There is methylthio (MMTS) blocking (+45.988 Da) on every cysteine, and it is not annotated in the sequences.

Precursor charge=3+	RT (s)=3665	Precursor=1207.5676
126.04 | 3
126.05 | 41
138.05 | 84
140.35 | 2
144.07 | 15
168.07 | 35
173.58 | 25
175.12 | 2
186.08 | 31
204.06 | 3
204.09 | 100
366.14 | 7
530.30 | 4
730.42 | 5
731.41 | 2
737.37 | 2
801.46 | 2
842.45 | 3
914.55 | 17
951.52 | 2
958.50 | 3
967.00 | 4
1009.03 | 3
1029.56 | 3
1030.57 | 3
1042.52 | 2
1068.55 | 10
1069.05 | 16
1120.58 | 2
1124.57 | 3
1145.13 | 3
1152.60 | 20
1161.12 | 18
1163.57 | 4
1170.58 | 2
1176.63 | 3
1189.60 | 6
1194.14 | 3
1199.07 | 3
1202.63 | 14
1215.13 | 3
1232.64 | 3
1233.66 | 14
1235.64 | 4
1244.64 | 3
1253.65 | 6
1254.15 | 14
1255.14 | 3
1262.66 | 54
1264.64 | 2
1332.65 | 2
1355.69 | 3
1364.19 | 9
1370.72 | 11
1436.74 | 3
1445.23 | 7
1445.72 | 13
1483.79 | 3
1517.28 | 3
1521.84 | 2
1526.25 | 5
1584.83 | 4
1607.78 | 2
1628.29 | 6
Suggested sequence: LFQPN[+1298.4760]HTIHGFDLASINIQR as its M+1 isotope
Reliability: 90%
Close rivals: -
Molecular formula: C155H243N35O64
Calculated mass: 3618.6836 Da
Intensity explained: 67%
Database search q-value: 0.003
Organism: Mus musculus
Order not shown by the fragments: L1-Q3, P4-H6, S15-I16, N17-Q19
Fragment ions: y1 at 175.12, y4 at 530.30, y6 at 730.42, y7 at 801.46, y8 at 914.55, y9 at 1029.56, y10 at 1176.63, y11 at 1233.66, y12 at 1370.72, y13 at 1483.79, y14 at 1584.83, y17++ at 967.00, b6 at 737.37, b8 at 951.52, y17-NH3++ at 958.50, HexNAc fragment at 138.05, HexNAc fragment at 144.07, HexNAc-2H2O at 168.07, HexNAc-H2O at 186.08, HexNAc at 204.09, HexHexNAc at 366.14, Y0++ at 1161.12, Y1++ at 1262.66, Y2++ at 1364.19, Y3++ at 1445.23, Y4++ at 1526.25, y9 M+1 at 1030.57, Y3++ M+1 at 1445.72

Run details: organism=Mus musculus. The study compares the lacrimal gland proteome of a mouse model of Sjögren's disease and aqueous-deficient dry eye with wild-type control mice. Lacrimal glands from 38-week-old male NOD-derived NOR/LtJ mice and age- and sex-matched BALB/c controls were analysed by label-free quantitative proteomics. The proteins had been digested by trypsin. Data were collected with HCD fragmentation on Orbitrap Fusion ETD.